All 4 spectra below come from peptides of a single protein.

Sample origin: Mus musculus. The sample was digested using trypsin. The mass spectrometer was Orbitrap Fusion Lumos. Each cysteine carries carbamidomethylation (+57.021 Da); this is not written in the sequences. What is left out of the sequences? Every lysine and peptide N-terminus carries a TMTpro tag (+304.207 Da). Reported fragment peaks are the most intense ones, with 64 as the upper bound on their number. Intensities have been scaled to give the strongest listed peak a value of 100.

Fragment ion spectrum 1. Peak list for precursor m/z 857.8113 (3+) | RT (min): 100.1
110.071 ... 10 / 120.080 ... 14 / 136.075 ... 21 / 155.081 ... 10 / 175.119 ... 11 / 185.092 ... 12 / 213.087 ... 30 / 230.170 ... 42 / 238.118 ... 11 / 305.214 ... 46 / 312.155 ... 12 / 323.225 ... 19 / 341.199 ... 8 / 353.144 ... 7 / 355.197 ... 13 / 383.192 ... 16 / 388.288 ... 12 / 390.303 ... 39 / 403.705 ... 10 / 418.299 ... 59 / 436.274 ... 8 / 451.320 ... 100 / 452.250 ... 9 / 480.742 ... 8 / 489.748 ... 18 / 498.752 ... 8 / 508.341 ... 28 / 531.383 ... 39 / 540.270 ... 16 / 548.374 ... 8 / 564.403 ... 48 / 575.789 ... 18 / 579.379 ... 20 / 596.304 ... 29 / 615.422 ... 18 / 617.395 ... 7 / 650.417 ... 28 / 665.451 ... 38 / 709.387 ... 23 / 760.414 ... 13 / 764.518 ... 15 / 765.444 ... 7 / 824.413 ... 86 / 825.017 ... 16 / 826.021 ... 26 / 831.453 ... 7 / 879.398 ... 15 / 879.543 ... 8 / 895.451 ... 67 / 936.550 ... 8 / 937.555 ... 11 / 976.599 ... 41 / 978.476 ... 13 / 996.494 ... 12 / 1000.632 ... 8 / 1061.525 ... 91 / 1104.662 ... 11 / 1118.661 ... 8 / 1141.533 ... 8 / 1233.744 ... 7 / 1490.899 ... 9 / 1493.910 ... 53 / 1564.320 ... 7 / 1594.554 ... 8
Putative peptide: M(+15.99)SGIDATTALSVGAPDVTLK 0.99
Matched peaks: y1+ 451.320, y2+ 564.403, y3+ 665.451, y4+ 764.518, y5+ 879.543, y6+ 976.599, y8+ 1104.662, b1+ 452.250, b3+ 596.304, b4+ 709.387, b5+ 824.413, b6+ 895.451, b7+ 996.494, b5-CH4SO+ 760.414, b6-CH4SO+ 831.453, int. PDV 312.155, int. APDV 383.192, cleaved tag 305.214

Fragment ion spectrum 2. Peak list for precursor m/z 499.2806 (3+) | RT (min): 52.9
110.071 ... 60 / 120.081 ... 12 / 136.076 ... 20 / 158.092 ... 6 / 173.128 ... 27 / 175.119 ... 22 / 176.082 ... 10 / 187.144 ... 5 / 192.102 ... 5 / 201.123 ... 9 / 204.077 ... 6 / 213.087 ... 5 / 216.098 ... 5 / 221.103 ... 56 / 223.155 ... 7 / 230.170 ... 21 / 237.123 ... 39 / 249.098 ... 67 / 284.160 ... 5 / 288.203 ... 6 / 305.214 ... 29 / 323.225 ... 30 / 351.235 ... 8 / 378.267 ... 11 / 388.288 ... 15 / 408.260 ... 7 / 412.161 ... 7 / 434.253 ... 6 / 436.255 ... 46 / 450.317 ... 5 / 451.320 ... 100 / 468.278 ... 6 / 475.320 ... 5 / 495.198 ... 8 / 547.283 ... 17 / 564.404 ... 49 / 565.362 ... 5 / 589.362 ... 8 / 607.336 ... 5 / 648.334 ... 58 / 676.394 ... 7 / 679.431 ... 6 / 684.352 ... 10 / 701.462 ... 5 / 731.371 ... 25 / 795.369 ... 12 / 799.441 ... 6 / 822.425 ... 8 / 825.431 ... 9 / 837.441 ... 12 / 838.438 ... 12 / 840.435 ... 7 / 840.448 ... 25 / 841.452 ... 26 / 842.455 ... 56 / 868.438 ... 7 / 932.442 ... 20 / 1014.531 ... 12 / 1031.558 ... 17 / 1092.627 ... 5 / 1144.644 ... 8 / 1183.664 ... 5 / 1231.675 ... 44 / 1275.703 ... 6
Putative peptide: MPDM(+15.99)HIK 0.98
Matched peaks: y1+ 451.320, y2+ 564.404, y3+ 701.462, y3++ 351.235, b1+ 436.255, b3+ 648.334, b4+ 795.369, b4-CH4SO+ 731.371, a1+ 408.260, imm H 110.071, cleaved tag 305.214

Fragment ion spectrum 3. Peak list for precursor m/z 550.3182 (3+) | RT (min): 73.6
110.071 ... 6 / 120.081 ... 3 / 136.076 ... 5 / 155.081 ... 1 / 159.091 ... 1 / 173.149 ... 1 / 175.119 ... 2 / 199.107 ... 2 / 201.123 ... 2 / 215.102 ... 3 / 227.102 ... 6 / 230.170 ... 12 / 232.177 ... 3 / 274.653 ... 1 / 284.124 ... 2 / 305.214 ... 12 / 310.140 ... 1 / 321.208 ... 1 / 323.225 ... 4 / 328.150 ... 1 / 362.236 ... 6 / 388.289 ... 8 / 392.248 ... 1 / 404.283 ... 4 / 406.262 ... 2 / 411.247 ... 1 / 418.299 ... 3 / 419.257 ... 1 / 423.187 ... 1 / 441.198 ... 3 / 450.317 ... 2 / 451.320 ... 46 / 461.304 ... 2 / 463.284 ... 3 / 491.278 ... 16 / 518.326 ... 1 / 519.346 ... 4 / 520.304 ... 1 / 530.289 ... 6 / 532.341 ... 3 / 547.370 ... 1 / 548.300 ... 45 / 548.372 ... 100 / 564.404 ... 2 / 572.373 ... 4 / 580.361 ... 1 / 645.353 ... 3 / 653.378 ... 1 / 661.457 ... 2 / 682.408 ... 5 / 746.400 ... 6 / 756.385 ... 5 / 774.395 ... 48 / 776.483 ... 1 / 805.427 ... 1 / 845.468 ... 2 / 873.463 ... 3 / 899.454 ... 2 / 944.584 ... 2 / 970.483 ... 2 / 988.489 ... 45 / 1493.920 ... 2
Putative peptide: GEGPEVDIPK 0.99
Matched peaks: y1+ 451.320, y2+ 548.372, y3+ 661.457, y4+ 776.483, b1+ 362.236, b2+ 491.278, b3+ 548.300, b4+ 645.353, b5+ 774.395, b6+ 873.463, b7+ 988.489, b3-H2O+ 530.289, b5-H2O+ 756.385, b7-H2O+ 970.483, a2+ 463.284, a3+ 520.304, a5+ 746.400, a6+ 845.468, int. GP 155.081, int. PE-CO 199.107, int. VD 215.102, int. PE 227.102, int. EGP 284.124, int. PEVD 441.198, cleaved tag 305.214

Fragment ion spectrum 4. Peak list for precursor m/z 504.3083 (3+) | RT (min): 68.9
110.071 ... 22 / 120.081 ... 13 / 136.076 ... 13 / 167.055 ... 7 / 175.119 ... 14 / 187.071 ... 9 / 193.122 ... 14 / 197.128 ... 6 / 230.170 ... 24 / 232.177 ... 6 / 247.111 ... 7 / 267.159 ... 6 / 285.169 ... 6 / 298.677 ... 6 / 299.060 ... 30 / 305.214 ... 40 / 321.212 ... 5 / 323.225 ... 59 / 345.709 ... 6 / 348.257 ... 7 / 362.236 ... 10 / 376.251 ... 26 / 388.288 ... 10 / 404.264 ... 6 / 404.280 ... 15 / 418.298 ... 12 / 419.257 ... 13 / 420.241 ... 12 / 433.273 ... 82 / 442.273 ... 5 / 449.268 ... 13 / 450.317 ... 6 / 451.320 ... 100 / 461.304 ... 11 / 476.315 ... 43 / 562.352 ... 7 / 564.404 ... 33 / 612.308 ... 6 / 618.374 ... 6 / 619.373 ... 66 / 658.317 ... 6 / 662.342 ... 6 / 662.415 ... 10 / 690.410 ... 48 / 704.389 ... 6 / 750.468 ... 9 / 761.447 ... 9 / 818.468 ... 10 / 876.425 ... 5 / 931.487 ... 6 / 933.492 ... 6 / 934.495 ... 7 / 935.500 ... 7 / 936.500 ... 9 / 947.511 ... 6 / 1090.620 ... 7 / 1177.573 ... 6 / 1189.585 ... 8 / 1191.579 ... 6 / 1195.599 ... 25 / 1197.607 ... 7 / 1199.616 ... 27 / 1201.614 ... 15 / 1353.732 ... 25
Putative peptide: GSLGAAGELK 0.99
Matched peaks: y1+ 451.320, y2+ 564.404, y4+ 750.468, b1+ 362.236, b2+ 449.268, b3+ 562.352, b4+ 619.373, b5+ 690.410, b6+ 761.447, b7+ 818.468, b8+ 947.511, a5+ 662.415, cleaved tag 305.214

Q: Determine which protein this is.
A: AHNAK nucleoprotein (Ahnak, E9Q616).